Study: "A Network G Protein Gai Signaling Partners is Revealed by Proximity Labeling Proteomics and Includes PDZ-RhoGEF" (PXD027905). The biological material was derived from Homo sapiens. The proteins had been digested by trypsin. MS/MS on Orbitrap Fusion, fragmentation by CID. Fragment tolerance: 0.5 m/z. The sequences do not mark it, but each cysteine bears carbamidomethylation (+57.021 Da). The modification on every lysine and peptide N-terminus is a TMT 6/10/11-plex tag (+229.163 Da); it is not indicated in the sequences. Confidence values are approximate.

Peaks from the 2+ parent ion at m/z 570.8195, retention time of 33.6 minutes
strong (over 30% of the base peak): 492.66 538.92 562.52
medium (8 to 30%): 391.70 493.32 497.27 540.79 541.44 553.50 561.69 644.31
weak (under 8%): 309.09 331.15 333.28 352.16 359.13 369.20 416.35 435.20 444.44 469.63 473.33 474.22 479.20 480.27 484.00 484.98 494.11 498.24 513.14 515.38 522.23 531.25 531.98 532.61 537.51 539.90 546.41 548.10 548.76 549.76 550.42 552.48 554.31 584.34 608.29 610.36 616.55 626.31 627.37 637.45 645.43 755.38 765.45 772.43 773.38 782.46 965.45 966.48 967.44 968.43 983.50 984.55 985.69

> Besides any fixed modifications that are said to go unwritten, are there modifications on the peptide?
No, nothing to report.

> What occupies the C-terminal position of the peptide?
Arginine, written R.

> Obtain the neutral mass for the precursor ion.
1139.624 Da. Working: subtract the proton mass 1.00728 from the m/z, then multiply by 2.

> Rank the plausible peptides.
EREQPPR, 99%

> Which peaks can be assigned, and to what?
369.20: y3+ | 782.46: y6+ | 391.70: y6++ | 359.13: b1+ | 515.38: b2+ | 644.31: b3+ | 772.43: b4+ | 966.48: b6+ | 352.16: y3-NH3+ | 608.29: y5-H2O+ | 765.45: y6-NH3+ | 755.38: b4-NH3+ | 497.27: y4+ or b2-H2O+ | 561.69: p-H2O++ | 645.43: b3+ iso1 | 773.38: b4+ iso1 | 967.44: b6+ iso1